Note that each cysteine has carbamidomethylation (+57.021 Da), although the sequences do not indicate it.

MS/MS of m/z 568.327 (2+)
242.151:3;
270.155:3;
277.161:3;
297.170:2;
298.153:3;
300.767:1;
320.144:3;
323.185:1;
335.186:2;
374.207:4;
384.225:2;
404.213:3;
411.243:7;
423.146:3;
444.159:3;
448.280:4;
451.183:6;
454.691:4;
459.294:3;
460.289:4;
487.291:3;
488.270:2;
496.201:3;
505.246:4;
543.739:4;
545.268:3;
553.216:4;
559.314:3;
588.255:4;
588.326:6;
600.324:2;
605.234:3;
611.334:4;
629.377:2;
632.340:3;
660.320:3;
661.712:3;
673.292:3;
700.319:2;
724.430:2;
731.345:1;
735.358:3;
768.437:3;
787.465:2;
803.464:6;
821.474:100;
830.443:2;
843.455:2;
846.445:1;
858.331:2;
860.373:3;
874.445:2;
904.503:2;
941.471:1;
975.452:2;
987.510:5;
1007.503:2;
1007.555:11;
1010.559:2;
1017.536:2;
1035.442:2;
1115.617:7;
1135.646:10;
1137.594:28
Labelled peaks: {"297.17": "b2-H2O", "298.15": "b2-NH3", "374.21": "PLY internal", "411.24": "y7++", "448.28": "y4", "487.29": "PLYL internal", "559.31": "prec-H2O++", "611.33": "y5", "724.43": "y6", "803.46": "y7-H2O", "821.47": "y7", "1007.56": "y8", "1135.65": "prec"}
Peptide candidates:
1) KWPLYLSTK (prob. 99%)
Modified residues: none; Molecular formula: C56H86N12O13; Theoretical neutral mass: 1134.6437 Da; Source protein: Isocitrate dehydrogenase [NADP], mitochondrial (Idh2, P54071); Location: 243-251; Protein's organism: Mus musculus; Residues the ladder does not order: L6-K9

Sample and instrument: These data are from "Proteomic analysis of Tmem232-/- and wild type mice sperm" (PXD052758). In terms of species, the sample is from Mus musculus. Sample details: material: sperm from caudal epididymis; time: 8 weeks old; multiplexed genotypes: Tmem232 knockout and wild type. Enzyme used for proteolysis: trypsin. What were the spectra measured on? timsTOF Pro. Fragment m/z values are singly charged equivalents where a charge could be assigned, and as recorded otherwise.